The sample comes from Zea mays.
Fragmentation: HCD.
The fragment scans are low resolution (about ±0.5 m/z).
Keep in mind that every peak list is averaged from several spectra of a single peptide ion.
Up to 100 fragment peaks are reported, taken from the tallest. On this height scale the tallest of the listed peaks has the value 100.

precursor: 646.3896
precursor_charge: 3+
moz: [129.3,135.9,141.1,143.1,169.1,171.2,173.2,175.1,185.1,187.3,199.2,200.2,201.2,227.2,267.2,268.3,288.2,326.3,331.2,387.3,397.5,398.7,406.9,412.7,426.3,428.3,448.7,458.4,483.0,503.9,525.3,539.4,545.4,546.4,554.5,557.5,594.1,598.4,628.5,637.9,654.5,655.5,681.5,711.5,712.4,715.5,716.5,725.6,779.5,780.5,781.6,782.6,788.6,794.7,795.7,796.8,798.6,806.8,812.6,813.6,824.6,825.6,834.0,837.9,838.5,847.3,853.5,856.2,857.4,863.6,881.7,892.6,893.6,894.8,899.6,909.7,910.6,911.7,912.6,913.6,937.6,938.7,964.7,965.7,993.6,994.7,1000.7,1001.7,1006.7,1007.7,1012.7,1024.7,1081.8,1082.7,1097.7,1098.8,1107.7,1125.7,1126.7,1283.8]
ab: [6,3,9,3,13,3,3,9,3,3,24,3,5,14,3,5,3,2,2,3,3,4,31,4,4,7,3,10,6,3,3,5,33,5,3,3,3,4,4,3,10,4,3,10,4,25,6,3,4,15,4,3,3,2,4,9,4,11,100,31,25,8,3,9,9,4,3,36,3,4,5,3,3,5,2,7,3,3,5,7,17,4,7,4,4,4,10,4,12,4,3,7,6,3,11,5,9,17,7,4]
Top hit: IIVGRN(deam)GLLSTPAVSAVIR, 99%
Molecular formula: C86H153N25O25
Calculated mass: 1936.1469 Da
Explained intensity: 65%
Order not fixed by the main ion series: G4-R5, A13-V14
Explained peaks:
175.1: y1+
288.2: y2+
387.3: y3+
458.4: y4+
545.4: y5+
715.5: y7+
812.6: y8+
406.9: y8++
913.6: y9+
1000.7: y10+
557.5: y11++
1283.8: y13+
806.8: y16++
856.2: y17++
912.6: y18++
227.2: b2+
326.3: b3+
539.4: b5+
654.5: b6+
711.5: b7+
824.6: b8+
937.6: b9+
1024.7: b10+
1125.7: b11+
1006.7: b10-H2O+
1107.7: b11-H2O+
199.2: a2+
1097.7: a11+
546.4: y5+ iso1
655.5: b6+ iso1
712.4: b7+ iso1
716.5: y7+ iso1
813.6: y8+ iso1
938.7: b9+ iso1
1001.7: y10+ iso1
1007.7: b10-H2O+ iso1
1126.7: b11+ iso1